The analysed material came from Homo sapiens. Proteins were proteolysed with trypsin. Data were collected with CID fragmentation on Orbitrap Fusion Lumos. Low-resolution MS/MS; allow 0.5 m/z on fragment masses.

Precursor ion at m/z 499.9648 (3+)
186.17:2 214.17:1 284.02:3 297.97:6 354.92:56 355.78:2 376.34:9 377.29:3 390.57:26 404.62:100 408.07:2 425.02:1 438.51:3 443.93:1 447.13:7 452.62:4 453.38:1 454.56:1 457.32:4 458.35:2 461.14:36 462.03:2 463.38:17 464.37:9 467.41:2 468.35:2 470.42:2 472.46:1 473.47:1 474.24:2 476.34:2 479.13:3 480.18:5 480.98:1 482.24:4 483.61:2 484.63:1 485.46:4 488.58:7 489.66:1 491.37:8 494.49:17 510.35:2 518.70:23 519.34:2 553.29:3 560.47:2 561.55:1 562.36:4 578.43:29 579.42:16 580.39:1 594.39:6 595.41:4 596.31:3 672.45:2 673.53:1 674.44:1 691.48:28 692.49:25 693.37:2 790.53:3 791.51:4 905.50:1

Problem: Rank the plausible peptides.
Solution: [TMT6plex]-NLHNVLDSK[TMT6plex] 99%

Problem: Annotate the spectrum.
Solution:
b(5)^2	404.62
b(4)^2	354.92
b(6)^2	461.14
y(3)	578.43
y(4)	691.48
b(7)^2	518.70
y(2)	463.38
y(1)	376.34
b(3)	594.39
b(2)	457.32
y(5)	790.53
y(1) iso1	377.29

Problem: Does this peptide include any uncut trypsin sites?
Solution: Count: 0.

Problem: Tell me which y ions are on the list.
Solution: y1, y2, y3, y4 and y5.

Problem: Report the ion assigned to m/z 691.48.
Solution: It is y(4) at m/z 691.48: the last 4 residues (LDSK), charge 1+.

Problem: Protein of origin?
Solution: Centromere protein F (CENPF, P49454), residues 681 to 689.